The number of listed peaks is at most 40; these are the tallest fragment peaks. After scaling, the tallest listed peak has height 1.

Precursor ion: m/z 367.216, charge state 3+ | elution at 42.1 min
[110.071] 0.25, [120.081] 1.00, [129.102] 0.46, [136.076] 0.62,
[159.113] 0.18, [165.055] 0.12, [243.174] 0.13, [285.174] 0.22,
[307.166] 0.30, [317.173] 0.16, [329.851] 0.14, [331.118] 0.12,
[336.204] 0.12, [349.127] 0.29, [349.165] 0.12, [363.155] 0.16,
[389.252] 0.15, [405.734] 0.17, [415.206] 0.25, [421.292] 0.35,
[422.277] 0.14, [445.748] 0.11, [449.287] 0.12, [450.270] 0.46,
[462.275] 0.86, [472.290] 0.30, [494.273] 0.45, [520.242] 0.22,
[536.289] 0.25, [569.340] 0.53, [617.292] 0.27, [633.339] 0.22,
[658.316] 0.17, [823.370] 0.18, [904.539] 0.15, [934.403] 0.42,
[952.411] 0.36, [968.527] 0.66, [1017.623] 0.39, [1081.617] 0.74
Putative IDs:
1. QPKLPM(ox)RTL - secure, 99%
Modified residues: oxidation on M6
Cleavages seen: 4 of 8
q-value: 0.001
Protein match: Eukaryotic translation initiation factor 4 gamma 3 (EIF4G3, O43432)
Taxon: Homo sapiens
Stretches of unproven order: Q1-L4, R7-T8
Assignments: y3 +RTL at 389.252, y4 +M(ox) at 536.289, y5 +P at 633.339, y5 2+ at 317.173, b8 at 968.527, y4-CH4SO at 472.290, y5-CH4SO at 569.340, y5-CH4SO 2+ at 285.174, b3-H2O at 336.204, b4-H2O at 449.287, b4-NH3 at 450.270, b8-CH4SO at 904.539

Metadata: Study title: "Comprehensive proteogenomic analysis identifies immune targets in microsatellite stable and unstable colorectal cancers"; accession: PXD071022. Sample origin: Homo sapiens. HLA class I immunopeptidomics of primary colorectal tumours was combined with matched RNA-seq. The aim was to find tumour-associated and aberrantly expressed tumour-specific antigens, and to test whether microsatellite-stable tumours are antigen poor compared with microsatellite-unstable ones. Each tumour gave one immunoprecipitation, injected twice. Conditions of this sample: material: primary tumor tissue (colon); clinical group: colorectal adenocarcinoma; extract: HLA class I peptides (W6/32 immunoprecipitation). No enzymatic digestion preceded the measurement of these peptides. The data come from Orbitrap Ascend.